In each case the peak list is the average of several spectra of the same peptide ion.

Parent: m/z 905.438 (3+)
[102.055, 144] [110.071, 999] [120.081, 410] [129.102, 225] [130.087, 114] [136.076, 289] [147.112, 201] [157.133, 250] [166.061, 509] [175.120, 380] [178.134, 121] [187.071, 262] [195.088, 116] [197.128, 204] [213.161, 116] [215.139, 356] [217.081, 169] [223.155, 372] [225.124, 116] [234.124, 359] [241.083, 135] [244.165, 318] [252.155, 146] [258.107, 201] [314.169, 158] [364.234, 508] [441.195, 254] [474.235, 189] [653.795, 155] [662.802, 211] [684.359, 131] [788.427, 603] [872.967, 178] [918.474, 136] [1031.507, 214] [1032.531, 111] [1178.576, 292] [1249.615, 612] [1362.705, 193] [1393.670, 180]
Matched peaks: E immonium 102.055 | H immonium 110.071 | F immonium 120.081 | y1+ 175.120 | int. GH 195.088 | a2+ 223.155 | b3+ 364.234 | y8+ 788.427 | y10+ 1031.507 | y11+ 1178.576 | y12+ 1249.615 | y13+ 1362.705
First choice: IHLFM[Oxidation]GGVGN[Deamidated]DGHIAFNEPASSLASR
Match confidence: probable, 90%
Mods: oxidation on M5 and deamidation on N10; Calculated monoisotopic mass: 2713.2918 Da; Matched intensity: 46%; Taxon: Escherichia coli; Order not shown by the fragments: I1-L3, F4-H13, N17-E18, P19-S25

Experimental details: Taxonomy: Escherichia coli. Which fragmentation method? HCD.